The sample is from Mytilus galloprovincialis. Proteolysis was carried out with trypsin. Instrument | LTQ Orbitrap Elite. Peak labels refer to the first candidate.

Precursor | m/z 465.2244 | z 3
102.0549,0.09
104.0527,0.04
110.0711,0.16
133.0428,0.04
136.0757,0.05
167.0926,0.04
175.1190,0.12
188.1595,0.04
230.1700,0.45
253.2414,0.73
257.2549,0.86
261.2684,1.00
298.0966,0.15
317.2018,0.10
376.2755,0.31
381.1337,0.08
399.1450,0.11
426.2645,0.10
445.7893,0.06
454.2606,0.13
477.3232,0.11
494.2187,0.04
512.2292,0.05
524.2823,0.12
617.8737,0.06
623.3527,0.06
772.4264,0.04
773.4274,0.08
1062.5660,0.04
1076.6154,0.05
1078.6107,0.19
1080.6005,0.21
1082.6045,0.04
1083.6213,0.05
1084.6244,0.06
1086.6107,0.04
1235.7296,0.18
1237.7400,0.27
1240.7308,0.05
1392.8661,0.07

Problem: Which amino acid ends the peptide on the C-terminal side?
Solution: K, that is, lysine.

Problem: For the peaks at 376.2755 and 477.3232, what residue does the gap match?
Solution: The interval measures 101.0477 and matches threonine (T), residue mass 101.0477.

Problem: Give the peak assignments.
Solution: 104.0527 (immonium M); 110.0711 (immonium H); 133.0428 (a1); 230.1700 (whole tag); 298.0966 (b2); 376.2755 (y1); 381.1337 (b3-H2O); 399.1450 (b3); 477.3232 (y2); 494.2187 (b4-H2O); 512.2292 (b4)

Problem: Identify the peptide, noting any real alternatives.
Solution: C(cam)HTIMNC(cam)TK(tmt)
Assignment confidence: 99%

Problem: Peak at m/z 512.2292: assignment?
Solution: Assignment for m/z 512.2292: b4, i.e. the first 4 residues (CHTI), charge 1+.

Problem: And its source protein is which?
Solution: Succinate dehydrogenase [ubiquinone] iron-sulfur subunit, mitochondrial (MGAL_10B013957, A0A8B6BH70), residues 243 to 251.